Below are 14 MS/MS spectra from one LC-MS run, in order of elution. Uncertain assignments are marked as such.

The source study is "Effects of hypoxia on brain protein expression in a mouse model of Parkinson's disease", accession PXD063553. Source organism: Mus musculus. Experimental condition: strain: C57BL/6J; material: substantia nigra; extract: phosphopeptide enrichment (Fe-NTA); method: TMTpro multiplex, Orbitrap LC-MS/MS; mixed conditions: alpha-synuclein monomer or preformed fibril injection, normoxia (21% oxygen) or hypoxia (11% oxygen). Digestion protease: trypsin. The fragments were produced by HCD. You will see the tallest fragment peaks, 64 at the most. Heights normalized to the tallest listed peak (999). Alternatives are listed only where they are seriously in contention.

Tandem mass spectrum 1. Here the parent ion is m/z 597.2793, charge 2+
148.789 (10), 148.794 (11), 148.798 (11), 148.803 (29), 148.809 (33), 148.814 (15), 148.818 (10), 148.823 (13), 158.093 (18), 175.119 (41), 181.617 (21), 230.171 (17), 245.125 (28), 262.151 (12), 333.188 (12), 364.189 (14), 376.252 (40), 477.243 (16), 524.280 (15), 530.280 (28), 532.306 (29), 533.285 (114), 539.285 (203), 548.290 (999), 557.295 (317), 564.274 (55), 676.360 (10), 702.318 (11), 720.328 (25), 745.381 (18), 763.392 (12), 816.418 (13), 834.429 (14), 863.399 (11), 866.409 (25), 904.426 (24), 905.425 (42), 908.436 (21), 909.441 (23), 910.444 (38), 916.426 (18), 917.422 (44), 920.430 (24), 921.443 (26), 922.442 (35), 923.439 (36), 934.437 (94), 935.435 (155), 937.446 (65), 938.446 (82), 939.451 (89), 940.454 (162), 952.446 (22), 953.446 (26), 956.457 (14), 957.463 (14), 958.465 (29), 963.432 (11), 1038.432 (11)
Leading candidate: (tmtpro)-ASS(ph)SGSASR [65%] or (tmtpro)-AS(ph)SSGSASR [35%]
Matched peaks for the leading candidate: 548.290 prec-H3PO4^2+, 564.274 y6, 175.119 y1, 376.252 b1, 532.306 b3-H3PO4, 245.125 y2-NH3, 720.328 y8-H3PO4, 158.093 y1-NH3, 477.243 y5, 834.429 b7-H3PO4, 333.188 y3, 763.392 b6-H3PO4, 262.151 y2, 676.360 b5-H3PO4

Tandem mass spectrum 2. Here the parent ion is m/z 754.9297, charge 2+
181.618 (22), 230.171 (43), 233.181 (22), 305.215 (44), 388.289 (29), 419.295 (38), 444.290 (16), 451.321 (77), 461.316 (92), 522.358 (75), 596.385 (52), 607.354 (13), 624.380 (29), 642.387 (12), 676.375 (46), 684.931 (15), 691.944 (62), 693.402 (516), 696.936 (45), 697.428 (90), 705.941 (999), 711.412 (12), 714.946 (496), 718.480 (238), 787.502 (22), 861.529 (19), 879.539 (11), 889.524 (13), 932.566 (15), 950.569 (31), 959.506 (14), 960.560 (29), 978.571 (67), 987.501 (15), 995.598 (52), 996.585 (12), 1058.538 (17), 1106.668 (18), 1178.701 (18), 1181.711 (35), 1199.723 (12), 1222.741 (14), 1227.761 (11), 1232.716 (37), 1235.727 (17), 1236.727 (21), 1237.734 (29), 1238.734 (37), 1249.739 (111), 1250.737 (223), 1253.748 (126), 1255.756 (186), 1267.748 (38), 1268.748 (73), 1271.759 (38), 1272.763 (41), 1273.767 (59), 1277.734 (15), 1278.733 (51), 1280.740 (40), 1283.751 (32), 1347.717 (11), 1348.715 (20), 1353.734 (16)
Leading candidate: (tmtpro)-RYS(ph)PVAK(tmtpro) [99%]
Modified residues: a TMTpro tag on the N-terminus, phosphorylation on S3 and a TMTpro tag on K7; Calculated monoisotopic mass: 1507.8409 Da
Matched peaks: 705.941 prec-H3PO4^2+, 693.402 b3-H3PO4, 718.480 y4, 461.316 b1, 451.321 y1, 522.358 y2, 596.385 a2, 305.215 tag ion, 950.569 y6-H3PO4, 960.560 b6-H3PO4, 624.380 b2, 787.502 y5-H3PO4, 1058.538 b6, 987.501 b5, 959.506 a5, 607.354 b2-NH3, 889.524 b5-H3PO4

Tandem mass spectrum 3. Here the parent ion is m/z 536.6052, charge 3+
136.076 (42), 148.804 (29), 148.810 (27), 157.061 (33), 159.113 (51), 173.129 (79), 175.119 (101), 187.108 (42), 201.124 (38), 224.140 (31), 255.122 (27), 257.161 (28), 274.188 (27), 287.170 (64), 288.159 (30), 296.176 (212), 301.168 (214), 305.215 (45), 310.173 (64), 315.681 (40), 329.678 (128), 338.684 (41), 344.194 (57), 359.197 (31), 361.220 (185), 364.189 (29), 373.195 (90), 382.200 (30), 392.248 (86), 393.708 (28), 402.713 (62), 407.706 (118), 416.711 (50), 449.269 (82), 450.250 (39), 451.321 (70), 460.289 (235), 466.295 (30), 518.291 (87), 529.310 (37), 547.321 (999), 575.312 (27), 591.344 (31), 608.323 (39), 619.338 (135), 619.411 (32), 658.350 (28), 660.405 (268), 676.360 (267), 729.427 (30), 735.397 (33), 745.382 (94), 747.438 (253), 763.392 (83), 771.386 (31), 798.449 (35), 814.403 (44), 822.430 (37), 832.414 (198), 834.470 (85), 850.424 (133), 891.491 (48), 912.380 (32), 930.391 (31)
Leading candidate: (tmtpro)-SGS(ph)TGSSLSVSVR [90%] or (tmtpro)-SGST(ph)GSSLSVSVR [5%]
Modified residues: a TMTpro tag on the N-terminus and phosphorylation on S3; Calculated monoisotopic mass: 1606.7888 Da; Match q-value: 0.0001
Matched peaks for the leading candidate: 547.321 y5, 660.405 y6, 676.360 b5-H3PO4, 747.438 y7, 460.289 y4, 361.220 y3, 619.338 b4-H3PO4, 850.424 b7-H3PO4, 175.119 y1, 518.291 b3-H3PO4, 392.248 b1, 834.470 y8, 763.392 b6-H3PO4, 449.269 b2, 173.129 internal SL-CO, 344.194 y3-NH3, 159.113 internal SV-CO, 891.491 y9, 305.215 tag ion, 187.108 internal SV, 201.124 internal SL, 529.310 y5-H2O, 930.391 b7-H2O, 729.427 y7-H2O, 257.161 y2-NH3, 274.188 y2

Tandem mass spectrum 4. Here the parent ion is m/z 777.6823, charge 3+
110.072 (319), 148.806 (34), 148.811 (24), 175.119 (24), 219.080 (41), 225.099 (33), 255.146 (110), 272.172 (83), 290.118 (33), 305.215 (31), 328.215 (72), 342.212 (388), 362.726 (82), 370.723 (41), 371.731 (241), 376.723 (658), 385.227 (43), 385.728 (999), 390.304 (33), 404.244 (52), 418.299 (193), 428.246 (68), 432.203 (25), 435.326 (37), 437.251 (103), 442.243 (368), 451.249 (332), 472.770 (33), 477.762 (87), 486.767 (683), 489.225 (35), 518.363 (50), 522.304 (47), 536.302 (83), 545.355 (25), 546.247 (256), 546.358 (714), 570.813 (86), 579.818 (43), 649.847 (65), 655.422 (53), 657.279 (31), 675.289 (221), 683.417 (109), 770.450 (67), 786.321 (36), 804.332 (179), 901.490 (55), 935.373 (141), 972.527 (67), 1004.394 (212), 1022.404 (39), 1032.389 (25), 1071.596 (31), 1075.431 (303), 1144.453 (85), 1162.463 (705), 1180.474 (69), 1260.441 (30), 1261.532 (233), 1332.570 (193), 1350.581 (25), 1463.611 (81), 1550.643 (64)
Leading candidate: (tmtpro)-LQHSMAVSAS(ph)MEEGGC(cam)PR [95%] or (tmtpro)-LQHSMAVS(ph)ASMEEGGC(cam)PR [5%]
Modified residues: a TMTpro tag on the N-terminus, phosphorylation on S10 and carbamidomethylation on C16; Calculated monoisotopic mass: 2330.0179 Da; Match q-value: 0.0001
Matched peaks for the leading candidate: 385.728 b4^2+, 546.358 b2, 1162.463 y11-H3PO4, 486.767 b6^2+, 376.723 b4-H2O^2+, 342.212 b3^2+, 442.243 b5-H2O^2+, 451.249 b5^2+, 110.072 immonium H, 1075.431 y10-H3PO4, 546.247 y5, 1261.532 y12-H3PO4, 675.289 y6, 1004.394 y9-H3PO4, 418.299 b1, 1332.570 y13-H3PO4, 804.332 y7, 935.373 y8, 255.146 y2-NH3, 683.417 b3, 477.762 b6-H2O^2+, 570.813 b8-H2O^2+, 272.172 y2, 536.302 b7^2+, 1463.611 y14-H3PO4, 972.527 b6, 770.450 b4, 649.847 b10-H3PO4^2+, 1550.643 y15-H3PO4, 901.490 b5, 655.422 a3, 518.363 a2, 579.818 b8^2+, 219.080 internal SM, 786.321 y7-H2O, 489.225 y4, 290.118 internal SMA, 225.099 internal HS, 390.304 a1, 305.215 tag ion, 1071.596 b7, 657.279 y6-H2O, 1260.441 y11, 432.203 y3, 175.119 y1

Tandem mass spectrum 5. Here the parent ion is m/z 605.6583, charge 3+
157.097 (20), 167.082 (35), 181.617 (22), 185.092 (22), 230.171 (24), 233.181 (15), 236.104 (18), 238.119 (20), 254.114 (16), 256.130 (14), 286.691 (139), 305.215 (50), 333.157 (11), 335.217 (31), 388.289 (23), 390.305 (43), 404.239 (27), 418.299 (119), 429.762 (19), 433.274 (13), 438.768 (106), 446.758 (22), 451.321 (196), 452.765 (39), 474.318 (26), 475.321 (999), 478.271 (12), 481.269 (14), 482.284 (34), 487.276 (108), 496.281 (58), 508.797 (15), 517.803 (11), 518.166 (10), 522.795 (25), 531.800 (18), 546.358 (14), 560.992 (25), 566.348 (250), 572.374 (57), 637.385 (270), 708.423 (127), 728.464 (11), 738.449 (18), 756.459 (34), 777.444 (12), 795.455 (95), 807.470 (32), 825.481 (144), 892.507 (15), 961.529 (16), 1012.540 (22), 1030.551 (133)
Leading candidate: (tmtpro)-LGPPSS(ph)PSAADK(tmtpro) [98%]
Modified residues: a TMTpro tag on the N-terminus, phosphorylation on S6 and a TMTpro tag on K12; Calculated monoisotopic mass: 1813.9472 Da; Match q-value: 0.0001
Matched peaks: 475.321 b2, 637.385 y3, 566.348 y2, 451.321 y1, 825.481 b6-H3PO4, 708.423 y4, 418.299 b1, 795.455 y5, 572.374 b3, 305.215 tag ion, 390.305 a1, 167.082 internal PS-H2O, 756.459 b5, 446.758 y6^2+, 185.092 internal PS, 157.097 internal PS-CO, 238.119 internal PSA-H2O, 738.449 b5-H2O, 961.529 y7-H3PO4, 892.507 y6, 481.269 y7-H3PO4^2+, 256.130 internal PSA, 777.444 y5-H2O, 728.464 a5

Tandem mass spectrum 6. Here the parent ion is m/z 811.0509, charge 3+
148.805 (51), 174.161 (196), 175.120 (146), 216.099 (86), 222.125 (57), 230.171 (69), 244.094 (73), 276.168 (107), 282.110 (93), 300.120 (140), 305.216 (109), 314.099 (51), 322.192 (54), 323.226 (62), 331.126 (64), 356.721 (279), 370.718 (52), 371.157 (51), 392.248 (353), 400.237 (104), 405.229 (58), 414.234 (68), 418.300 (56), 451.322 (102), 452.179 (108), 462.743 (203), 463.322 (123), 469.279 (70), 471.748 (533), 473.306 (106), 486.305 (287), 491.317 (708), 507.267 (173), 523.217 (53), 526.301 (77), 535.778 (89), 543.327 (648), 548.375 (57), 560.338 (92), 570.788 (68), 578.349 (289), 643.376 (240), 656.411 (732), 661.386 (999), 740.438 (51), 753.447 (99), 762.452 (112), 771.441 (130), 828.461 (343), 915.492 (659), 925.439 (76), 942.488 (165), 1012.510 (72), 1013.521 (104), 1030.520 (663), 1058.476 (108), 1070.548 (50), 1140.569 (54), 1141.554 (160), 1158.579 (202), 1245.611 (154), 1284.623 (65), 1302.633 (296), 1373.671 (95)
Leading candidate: (tmtpro)-SVST(ph)PSDAGSQDSGDLGPLTR [95%]
Modified residues: a TMTpro tag on the N-terminus and phosphorylation on T4; Calculated monoisotopic mass: 2430.1236 Da; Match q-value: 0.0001
Matched peaks: 661.386 b4-H3PO4, 656.411 y6, 491.317 b2, 1030.520 y10, 915.492 y9, 543.327 y5, 392.248 b1, 828.461 y8, 1302.633 y13, 578.349 b3, 486.305 y4, 1158.579 y11, 1141.554 y11-NH3, 1245.611 y12, 175.120 y1, 300.120 internal PSD, 771.441 y7, 463.322 a2, 305.216 tag ion, 1058.476 b7, 276.168 y2, 473.306 b2-H2O, 1373.671 y14, 282.110 internal PSD-H2O, 560.338 b3-H2O, 216.099 internal SQ, 526.301 y5-NH3, 925.439 b6-H2O, 244.094 internal QD, 1012.510 y10-H2O, 469.279 y4-NH3, 570.788 y11-H2O^2+, 1284.623 y13-H2O, 331.126 internal SQD, 1140.569 y11-H2O, 371.157 internal PSDA

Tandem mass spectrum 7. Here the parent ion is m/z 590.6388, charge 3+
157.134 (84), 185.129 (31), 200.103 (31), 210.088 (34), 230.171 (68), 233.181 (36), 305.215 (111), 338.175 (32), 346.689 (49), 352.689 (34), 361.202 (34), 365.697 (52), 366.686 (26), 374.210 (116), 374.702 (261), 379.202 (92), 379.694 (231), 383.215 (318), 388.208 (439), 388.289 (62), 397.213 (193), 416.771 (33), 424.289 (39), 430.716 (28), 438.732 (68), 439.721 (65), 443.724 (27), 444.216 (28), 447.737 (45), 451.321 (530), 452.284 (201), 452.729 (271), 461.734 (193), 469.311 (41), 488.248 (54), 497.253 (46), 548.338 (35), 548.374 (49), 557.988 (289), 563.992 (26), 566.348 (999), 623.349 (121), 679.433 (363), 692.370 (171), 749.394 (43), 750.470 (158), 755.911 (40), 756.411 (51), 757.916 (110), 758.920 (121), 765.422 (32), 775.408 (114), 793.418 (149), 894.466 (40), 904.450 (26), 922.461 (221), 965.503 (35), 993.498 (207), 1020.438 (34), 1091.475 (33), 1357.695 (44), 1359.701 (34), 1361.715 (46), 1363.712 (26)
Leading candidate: (tmtpro)-FNGS(ph)TEALDK(tmtpro) [95%]
Modified residues: a TMTpro tag on the N-terminus, phosphorylation on S4 and a TMTpro tag on K10; Calculated monoisotopic mass: 1768.8894 Da
Matched peaks: 566.348 y2, 451.321 y1, 679.433 y3, 922.461 b6-H3PO4, 993.498 b7-H3PO4, 452.284 b1, 692.370 b4-H3PO4, 750.470 y4, 793.418 b5-H3PO4, 623.349 b3, 305.215 tag ion, 157.134 internal AL-CO, 424.289 a1, 548.338 y2-H2O, 1020.438 b6, 1091.475 b7, 185.129 internal AL

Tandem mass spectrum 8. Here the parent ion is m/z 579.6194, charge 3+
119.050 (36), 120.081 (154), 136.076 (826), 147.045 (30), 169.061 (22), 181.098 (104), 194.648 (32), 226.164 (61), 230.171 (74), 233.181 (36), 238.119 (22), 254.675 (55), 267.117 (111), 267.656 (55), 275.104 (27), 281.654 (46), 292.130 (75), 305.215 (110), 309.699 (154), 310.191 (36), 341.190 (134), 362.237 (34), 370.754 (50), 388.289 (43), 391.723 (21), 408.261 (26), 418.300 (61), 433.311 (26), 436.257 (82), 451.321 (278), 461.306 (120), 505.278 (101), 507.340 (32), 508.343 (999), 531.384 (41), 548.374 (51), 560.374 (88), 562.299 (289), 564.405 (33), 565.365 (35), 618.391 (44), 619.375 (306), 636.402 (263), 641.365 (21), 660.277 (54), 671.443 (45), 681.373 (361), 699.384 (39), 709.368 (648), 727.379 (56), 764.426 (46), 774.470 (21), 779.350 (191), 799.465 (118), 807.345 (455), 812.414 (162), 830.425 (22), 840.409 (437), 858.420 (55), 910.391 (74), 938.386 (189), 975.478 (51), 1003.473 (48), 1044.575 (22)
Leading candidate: (tmtpro)-MS(ph)GFMYQGK(tmtpro) [99%]
Modified residues: a TMTpro tag on the N-terminus, phosphorylation on S2 and a TMTpro tag on K9; Calculated monoisotopic mass: 1735.8324 Da; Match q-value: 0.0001
Matched peaks: 508.343 y2, 136.076 immonium Y, 709.368 b4-H3PO4, 807.345 b4, 840.409 b5-H3PO4, 619.375 y3-NH3, 562.299 b3-H3PO4, 451.321 y1, 636.402 y3, 779.350 a4, 938.386 b5, 120.081 immonium F, 799.465 y4, 305.215 tag ion, 505.278 b2-H3PO4, 436.257 b1, 292.130 internal YQ, 910.391 a5, 226.164 y1^2+, 254.675 y2^2+, 660.277 b3, 1003.473 b6-H3PO4, 618.391 y3-H2O, 310.191 y3-NH3^2+, 433.311 y1-H2O, 408.261 a1, 391.723 y4-NH3^2+

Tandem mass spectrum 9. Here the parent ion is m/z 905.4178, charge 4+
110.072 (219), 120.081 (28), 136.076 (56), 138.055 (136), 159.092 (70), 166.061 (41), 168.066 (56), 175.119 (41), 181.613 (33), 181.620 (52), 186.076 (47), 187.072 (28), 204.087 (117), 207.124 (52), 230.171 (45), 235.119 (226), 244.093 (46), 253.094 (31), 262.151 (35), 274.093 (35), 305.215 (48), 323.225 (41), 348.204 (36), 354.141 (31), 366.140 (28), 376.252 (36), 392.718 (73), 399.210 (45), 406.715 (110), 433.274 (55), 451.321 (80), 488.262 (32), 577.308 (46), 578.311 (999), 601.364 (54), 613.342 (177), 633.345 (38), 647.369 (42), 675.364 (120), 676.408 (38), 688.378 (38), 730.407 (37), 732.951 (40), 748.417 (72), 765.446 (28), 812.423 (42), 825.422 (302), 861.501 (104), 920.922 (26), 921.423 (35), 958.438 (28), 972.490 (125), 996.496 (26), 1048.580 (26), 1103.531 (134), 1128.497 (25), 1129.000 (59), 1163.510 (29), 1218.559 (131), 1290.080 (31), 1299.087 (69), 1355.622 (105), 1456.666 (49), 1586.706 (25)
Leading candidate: (tmtpro)-ASDPHLGTLS(ph)PEDSELETHDMFPDTIHSR [85%] or (tmtpro)-ASDPHLGT(ph)LSPEDSELETHDMFPDTIHSR [10%]
Modified residues: a TMTpro tag on the N-terminus and phosphorylation on S10; Calculated monoisotopic mass: 3617.6306 Da; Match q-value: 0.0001
Matched peaks for the leading candidate: 578.311 b3, 825.422 y7, 235.119 internal PH, 110.072 immonium H, 613.342 y5, 1103.531 y9, 1218.559 y10, 972.490 y8, 675.364 b4, 406.715 b5^2+, 1355.622 y11, 1129.000 y19^2+ 13C, 207.124 internal PH-CO, 1456.666 y12, 305.215 tag ion, 399.210 y3, 812.423 b5, 647.369 a4, 175.119 y1, 633.345 b10-H3PO4^2+, 348.204 internal PHL, 376.252 b1, 262.151 y2, 354.141 internal THD, 253.094 internal HD, 120.081 immonium F, 1128.497 y19^2+

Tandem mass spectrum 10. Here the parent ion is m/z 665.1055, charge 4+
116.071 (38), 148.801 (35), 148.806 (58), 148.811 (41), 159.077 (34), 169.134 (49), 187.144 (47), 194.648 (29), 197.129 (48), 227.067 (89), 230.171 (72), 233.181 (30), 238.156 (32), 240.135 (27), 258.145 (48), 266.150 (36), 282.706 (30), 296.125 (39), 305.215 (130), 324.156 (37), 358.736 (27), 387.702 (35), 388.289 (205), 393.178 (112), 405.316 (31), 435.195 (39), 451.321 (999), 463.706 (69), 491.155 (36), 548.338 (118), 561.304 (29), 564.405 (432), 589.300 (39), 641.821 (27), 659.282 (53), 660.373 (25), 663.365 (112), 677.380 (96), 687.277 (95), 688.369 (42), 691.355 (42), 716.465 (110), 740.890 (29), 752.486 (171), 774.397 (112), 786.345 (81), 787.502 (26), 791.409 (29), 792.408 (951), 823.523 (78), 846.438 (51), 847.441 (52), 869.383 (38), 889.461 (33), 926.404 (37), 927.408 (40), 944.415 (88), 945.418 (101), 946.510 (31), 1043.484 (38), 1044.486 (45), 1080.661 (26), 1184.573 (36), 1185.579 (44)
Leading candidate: (ac)-SDK(tmtpro)DPPES(ph)PVVTGVASTLK(tmtpro) [98%]
Modified residues: acetylation on the N-terminus, a TMTpro tag on K3, phosphorylation on S8 and a TMTpro tag on K19; Calculated monoisotopic mass: 2656.3858 Da; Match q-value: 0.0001
Matched peaks: 451.321 y1, 792.408 b4, 564.405 y2, 752.486 y4, 305.215 tag ion, 548.338 internal DK(tmtpro), 774.397 b4-H2O, 663.365 internal DK(tmtpro)D, 677.380 b3, 687.277 internal PPES(ph)PV, 227.067 b2-H2O, 823.523 y5, 169.134 internal PV-CO, 258.145 internal VTG, 197.129 internal PV, 1185.579 b8-H3PO4 13C, 324.156 internal PPE, 1184.573 b8-H3PO4, 491.155 internal PPES(ph), 387.702 b4-H2O^2+, 159.077 internal TG, 889.461 b5, 282.706 y2^2+, 240.135 internal VTG-H2O, 1080.661 y8

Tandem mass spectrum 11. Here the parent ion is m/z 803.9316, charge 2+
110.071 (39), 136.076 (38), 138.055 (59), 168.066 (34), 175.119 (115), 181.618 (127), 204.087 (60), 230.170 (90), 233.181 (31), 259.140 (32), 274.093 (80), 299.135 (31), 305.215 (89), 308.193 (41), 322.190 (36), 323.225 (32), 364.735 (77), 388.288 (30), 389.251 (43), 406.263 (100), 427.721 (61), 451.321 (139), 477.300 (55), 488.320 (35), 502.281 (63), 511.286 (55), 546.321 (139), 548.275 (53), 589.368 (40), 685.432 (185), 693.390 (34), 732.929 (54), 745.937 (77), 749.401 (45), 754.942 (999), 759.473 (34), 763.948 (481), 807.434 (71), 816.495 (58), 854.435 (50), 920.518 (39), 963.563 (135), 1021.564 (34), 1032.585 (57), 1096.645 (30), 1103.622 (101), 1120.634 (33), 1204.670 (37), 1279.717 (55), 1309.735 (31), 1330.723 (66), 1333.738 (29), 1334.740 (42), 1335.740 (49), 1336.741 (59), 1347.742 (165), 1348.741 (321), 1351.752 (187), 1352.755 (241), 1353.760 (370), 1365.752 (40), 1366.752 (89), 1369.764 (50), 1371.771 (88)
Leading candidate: (tmtpro)-TAS(ph)FGGITVLTR [99%]
Modified residues: a TMTpro tag on the N-terminus and phosphorylation on S3; Calculated monoisotopic mass: 1605.8452 Da; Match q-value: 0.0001
Matched peaks: 754.942 prec-H3PO4^2+, 546.321 b3-H3PO4, 963.563 y9, 175.119 y1, 1103.622 y11-H3PO4, 406.263 b1, 305.215 tag ion, 807.434 b6-H3PO4, 816.495 y8, 1032.585 y10-H3PO4, 477.300 b2, 389.251 y3, 589.368 y5, 920.518 b7-H3PO4, 488.320 y4, 759.473 y7, 693.390 b4-H3PO4, 1021.564 b8-H3PO4, 1120.634 b9-H3PO4, 259.140 y2-NH3

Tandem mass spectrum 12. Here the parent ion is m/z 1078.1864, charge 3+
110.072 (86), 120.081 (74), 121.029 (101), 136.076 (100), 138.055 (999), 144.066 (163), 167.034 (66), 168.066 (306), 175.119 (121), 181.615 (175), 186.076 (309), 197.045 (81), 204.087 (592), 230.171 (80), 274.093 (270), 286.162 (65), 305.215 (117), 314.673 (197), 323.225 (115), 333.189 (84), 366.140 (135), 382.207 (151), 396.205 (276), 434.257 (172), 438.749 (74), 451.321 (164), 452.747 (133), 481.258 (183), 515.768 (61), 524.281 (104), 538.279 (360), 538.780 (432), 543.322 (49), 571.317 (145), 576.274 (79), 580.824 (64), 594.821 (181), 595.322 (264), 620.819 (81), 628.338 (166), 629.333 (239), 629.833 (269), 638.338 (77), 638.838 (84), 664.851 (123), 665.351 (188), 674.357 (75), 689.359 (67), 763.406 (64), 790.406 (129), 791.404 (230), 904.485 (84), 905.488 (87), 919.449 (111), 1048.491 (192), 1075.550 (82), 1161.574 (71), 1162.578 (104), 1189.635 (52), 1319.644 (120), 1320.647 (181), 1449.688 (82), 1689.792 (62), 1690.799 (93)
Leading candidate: (tmtpro)-EHGYLGNLS(ph)AVASTEGTIEETLNEASR [80%] or (tmtpro)-EHGYLGNLSAVAS(ph)TEGTIEETLNEASR [15%] or (tmtpro)-EHGYLGNLSAVAST(ph)EGTIEETLNEASR [5%]
Matched peaks for the leading candidate: 538.780 b7^2+ 13C, 538.279 b7^2+, 396.205 b4^2+, 629.833 b9-H3PO4^2+ 13C, 595.322 b8^2+ 13C, 629.333 b9-H3PO4^2+, 791.404 b4, 314.673 b3^2+, 1048.491 y9, 665.351 b10-H3PO4^2+ 13C, 481.258 b6^2+, 1320.647 y12 13C, 594.821 b8^2+, 434.257 b1, 628.338 b3, 571.317 b2, 452.747 b5^2+, 790.406 y7, 664.851 b10-H3PO4^2+, 175.119 y1, 1319.644 y12, 305.215 tag ion, 919.449 y8, 136.076 immonium Y, 1690.799 y16-H2O 13C, 905.488 b5 13C, 110.072 immonium H, 904.485 b5, 333.189 y3, 1075.550 b7, 576.274 y5, 1161.574 y10, 689.359 y6, 286.162 b2^2+, 763.406 a4, 1689.792 y16-H2O, 543.322 a2

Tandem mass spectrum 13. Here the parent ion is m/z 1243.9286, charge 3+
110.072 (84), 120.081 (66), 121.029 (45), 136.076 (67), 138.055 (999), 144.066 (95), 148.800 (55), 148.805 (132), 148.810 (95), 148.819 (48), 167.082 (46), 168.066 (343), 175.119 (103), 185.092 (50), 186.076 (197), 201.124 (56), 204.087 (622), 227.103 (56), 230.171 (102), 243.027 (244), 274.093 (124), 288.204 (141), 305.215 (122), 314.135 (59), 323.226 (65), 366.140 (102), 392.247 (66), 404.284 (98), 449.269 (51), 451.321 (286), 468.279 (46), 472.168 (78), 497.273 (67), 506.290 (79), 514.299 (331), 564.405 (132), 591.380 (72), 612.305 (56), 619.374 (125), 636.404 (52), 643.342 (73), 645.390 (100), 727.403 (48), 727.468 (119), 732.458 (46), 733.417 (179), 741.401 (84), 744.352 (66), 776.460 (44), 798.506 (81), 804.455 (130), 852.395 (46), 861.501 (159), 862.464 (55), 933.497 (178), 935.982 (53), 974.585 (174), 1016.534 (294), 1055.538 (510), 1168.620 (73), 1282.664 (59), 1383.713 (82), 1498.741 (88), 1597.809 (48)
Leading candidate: (tmtpro)-SGGINAET(ph)PSGDDFSLSLVDTNLPSEVEPELR [90%] or (tmtpro)-SGGINAETPS(ph)GDDFSLSLVDTNLPSEVEPELR [10%]
Modified residues: a TMTpro tag on the N-terminus and phosphorylation on T8; Calculated monoisotopic mass: 3728.7631 Da; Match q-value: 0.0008
Matched peaks for the leading candidate: 1055.538 y9, 514.299 y4, 1016.534 b8-H3PO4, 733.417 b5, 933.497 b7, 288.204 y2, 804.455 b6, 619.374 b4, 305.215 tag ion, 175.119 y1, 1498.741 y13, 1383.713 y12, 506.290 b3, 472.168 internal PSGDD, 1168.620 y10, 643.342 y5, 591.380 a4, 497.273 y4-NH3, 392.247 b1, 120.081 immonium F, 314.135 internal PSE, 1282.664 y11, 449.269 b2, 1597.809 y14, 776.460 a6

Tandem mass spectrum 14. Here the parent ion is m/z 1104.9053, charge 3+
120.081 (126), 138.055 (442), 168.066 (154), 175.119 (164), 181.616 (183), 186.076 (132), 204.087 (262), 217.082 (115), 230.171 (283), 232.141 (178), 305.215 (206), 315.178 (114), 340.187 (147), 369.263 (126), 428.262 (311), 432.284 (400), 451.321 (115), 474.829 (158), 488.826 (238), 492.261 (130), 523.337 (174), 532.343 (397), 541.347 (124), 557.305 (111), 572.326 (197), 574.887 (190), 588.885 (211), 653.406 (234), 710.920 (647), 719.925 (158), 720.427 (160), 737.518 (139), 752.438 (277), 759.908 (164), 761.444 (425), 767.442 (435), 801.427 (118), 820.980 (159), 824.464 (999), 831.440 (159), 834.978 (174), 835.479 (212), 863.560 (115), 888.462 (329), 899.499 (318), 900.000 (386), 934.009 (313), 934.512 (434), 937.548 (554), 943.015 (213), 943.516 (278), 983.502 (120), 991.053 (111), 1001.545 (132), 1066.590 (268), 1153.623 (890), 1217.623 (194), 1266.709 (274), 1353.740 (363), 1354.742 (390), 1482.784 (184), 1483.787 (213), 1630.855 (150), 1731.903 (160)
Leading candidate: (tmtpro)-K(tmtpro)GS(ph)LSIEDTFESISELGPLELM(ox)GR [99%]
Modified residues: a TMTpro tag on the N-terminus, a TMTpro tag on K1, phosphorylation on S3 and oxidation on M22; Calculated monoisotopic mass: 3311.6857 Da
Matched peaks: 824.464 y8-CH4SO, 1153.623 y11-CH4SO, 710.920 b8-H3PO4^2+, 937.548 y9-CH4SO, 767.442 y7-CH4SO, 761.444 b9-H3PO4^2+, 432.284 b3-H3PO4^2+, 532.343 b5-H3PO4^2+, 1354.742 y13-CH4SO 13C, 900.000 b11-H3PO4^2+ 13C, 1353.740 y13-CH4SO, 888.462 y8, 899.499 b11-H3PO4^2+, 428.262 y4-CH4SO, 943.516 b12-H3PO4^2+ 13C, 1266.709 y12-CH4SO, 1066.590 y10-CH4SO, 488.826 b4-H3PO4^2+, 653.406 b7-H3PO4^2+, 943.015 b12-H3PO4^2+, 1483.787 y14-CH4SO 13C, 835.479 b10-H3PO4^2+ 13C, 588.885 b6-H3PO4^2+, 305.215 tag ion, 572.326 b5-H2O^2+, 1217.623 y11, 1482.784 y14-CH4SO, 232.141 y2, 834.978 b10-H3PO4^2+, 175.119 y1, 759.908 b8^2+, 831.440 y7, 340.187 internal PLE, 737.518 b1, 1001.545 y9, 492.261 y4, 369.263 b1^2+, 120.081 immonium F, 801.427 b9-H2O^2+, 863.560 b3-H3PO4, 315.178 y3-CH4SO, 557.305 y5-CH4SO